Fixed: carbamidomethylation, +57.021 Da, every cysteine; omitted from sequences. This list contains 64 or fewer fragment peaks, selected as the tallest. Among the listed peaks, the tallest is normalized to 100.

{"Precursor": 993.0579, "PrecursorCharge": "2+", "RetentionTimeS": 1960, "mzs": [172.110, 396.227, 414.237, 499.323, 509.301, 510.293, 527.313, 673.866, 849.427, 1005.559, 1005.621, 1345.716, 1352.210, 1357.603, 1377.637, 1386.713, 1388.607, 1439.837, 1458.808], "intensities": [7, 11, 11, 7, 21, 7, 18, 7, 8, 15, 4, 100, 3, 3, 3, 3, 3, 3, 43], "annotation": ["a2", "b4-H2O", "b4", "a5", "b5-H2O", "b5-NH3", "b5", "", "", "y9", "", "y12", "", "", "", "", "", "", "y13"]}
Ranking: {"QAITIIPQDPTLFTGTIR": 0.60}

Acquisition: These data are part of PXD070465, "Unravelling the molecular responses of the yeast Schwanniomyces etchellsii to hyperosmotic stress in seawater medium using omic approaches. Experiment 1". Sample conditions: organism: Schwanniomyces etchellsii; strain: CECT 11406; material: yeast cells. Proteolysis: trypsin. The peptides were measured on TripleTOF 6600+.